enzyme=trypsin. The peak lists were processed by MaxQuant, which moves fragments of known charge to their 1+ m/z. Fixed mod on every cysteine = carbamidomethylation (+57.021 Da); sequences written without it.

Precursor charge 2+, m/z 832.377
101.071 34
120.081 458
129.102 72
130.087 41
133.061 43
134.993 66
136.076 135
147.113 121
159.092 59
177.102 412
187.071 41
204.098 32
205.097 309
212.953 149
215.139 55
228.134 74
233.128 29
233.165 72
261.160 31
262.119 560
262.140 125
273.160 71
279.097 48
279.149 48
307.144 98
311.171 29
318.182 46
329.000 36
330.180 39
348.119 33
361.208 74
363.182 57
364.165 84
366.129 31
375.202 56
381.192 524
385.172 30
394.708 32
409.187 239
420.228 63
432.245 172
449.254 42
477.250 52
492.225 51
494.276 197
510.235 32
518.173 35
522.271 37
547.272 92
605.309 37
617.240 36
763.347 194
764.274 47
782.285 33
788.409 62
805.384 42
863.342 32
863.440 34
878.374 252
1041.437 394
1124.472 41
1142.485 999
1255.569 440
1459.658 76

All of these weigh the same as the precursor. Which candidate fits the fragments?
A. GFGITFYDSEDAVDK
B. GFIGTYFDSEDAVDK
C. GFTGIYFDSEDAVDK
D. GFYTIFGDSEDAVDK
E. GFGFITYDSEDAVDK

Best fit: E

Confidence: 0.99
What each peak is: 120.081 is imm(F), 129.102 is y1-H2O, 130.087 is y1-NH3, 136.076 is imm(Y), 147.113 is y1, 177.102 is a2, 187.071 is internal DA, 205.097 is b2, 215.139 is internal IT, 233.165 is internal FI-CO, 261.160 is internal FI, 262.119 is b3, 262.140 is y2, 279.097 is internal YD, 318.182 is internal GFI, 348.119 is internal YDS-H2O, 361.208 is y3, 366.129 is internal YDS, 381.192 is a4, 409.187 is b4, 432.245 is y4, 494.276 is a5, 522.271 is b5, 547.272 is y5, 605.309 is b6-H2O, 763.347 is y7, 878.374 is y8, 1041.437 is y9, 1124.472 is y10-H2O, 1142.485 is y10, 1255.569 is y11, 1459.658 is y13